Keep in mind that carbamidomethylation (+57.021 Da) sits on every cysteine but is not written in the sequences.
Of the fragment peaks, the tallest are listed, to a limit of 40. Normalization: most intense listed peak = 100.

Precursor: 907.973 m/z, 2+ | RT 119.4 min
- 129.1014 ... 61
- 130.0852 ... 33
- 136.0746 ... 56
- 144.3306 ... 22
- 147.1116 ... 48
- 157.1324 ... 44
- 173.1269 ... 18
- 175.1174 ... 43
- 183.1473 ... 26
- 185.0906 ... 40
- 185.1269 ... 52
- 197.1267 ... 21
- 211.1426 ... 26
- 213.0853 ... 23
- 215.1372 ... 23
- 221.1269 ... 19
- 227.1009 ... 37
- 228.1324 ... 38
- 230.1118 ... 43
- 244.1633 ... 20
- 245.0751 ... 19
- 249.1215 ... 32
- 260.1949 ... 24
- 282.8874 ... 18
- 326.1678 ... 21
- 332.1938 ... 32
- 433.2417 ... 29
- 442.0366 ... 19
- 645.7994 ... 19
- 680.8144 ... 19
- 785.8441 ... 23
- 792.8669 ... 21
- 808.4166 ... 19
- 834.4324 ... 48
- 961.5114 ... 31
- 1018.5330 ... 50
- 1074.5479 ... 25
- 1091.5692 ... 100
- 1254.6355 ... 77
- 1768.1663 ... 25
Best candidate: ALFTQYGTVTECAIIK
Confidence in the match: 0.99
Molecular formula: C82H131N19O25S; Intensity explained: 54%; Bonds covered: 8 of 15; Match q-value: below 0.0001; Taxon: Sparus aurata; Residues whose order the peaks leave open: A1-L2, G7-V9, T10-I14
Ions assigned: y1-H2O (129.1014), y1-NH3 (130.0852), imm(Y) (136.0746), y1 (147.1116), a2 (157.1324), b2 (185.1269), int FT-CO (221.1269), int TQ (230.1118), int FT (249.1215), y2 (260.1949), b3 (332.1938), b4 (433.2417), y7 (834.4324), y10-NH3 (1074.5479), y10 (1091.5692), y11 (1254.6355)

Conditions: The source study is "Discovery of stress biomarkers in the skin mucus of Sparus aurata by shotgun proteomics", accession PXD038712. The biological material was derived from Sparus aurata. Recorded for this sample: material: skin mucus; treatment: repeated net-handling. For digestion, trypsin was used. Instrument used: Q Exactive.